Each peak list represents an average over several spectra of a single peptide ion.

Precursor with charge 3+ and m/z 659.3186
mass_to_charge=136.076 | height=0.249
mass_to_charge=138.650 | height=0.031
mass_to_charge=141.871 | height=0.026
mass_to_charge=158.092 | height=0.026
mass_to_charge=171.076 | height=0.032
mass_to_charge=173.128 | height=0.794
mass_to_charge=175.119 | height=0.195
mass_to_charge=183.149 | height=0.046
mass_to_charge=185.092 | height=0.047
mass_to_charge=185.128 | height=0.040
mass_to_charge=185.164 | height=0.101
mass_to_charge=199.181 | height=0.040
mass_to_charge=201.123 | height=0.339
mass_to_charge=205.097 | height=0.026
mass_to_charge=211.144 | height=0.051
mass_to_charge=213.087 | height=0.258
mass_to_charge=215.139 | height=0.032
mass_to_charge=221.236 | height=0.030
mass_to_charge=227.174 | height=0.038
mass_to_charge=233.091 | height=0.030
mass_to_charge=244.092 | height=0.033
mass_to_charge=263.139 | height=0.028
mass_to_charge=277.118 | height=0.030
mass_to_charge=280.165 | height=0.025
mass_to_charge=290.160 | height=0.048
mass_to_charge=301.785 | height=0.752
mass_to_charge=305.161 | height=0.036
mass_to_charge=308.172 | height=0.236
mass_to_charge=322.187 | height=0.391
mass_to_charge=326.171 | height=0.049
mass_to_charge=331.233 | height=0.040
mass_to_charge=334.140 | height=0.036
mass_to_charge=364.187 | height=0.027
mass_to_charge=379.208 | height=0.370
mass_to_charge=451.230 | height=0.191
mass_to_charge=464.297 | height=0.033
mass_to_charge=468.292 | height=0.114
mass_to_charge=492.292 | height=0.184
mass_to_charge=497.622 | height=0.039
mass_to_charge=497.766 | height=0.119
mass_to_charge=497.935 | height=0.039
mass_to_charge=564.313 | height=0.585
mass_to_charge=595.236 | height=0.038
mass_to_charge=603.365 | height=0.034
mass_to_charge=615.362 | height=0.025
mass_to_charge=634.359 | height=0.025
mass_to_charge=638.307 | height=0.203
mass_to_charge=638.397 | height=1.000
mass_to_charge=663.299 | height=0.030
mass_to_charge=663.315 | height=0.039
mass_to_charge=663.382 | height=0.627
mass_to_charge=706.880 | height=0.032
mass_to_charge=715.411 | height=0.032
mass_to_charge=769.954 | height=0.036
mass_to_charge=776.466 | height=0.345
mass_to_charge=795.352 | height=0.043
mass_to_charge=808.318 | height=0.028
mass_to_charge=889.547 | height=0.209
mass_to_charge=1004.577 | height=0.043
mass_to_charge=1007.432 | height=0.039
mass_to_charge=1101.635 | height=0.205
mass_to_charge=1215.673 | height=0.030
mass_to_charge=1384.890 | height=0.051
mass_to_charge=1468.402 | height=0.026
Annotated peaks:
  175.119 y1 +R
  322.187 y2 +F
  564.313 y4 +LE
  663.382 y5 +V
  776.466 y6 +L
  889.547 y7 +L
  1004.577 y8 +D
  1101.635 y9 +P
  1215.673 y10 +N
  201.123 b2 +TV
  364.187 b3 +Y
  158.092 y1-NH3
  305.161 y2-NH3
  663.299 b6-H3PO4
  173.128 a2
  185.092 int(PD-CO)
  199.181 int(LL-CO)
  213.087 int(PD)
  227.174 int(LL)
  244.092 int(EN)
  263.139 int(VY)
  277.118 int(EF)
  326.171 int(PDL)
  136.076 imm. Y
Shortlist:
  TVYST[Phospho]ENPDLLVLEFR - low, 50%
  TVYS[Phospho]TENPDLLVLEFR - low, 50%
Too few site-determining ions to place the modification firmly.
Source protein: Phosphoribosylaminoimidazole-succinocarboxamide synthase (purC, P0A7D7)

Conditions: Sample from Escherichia coli. Peptide fragmentation: HCD.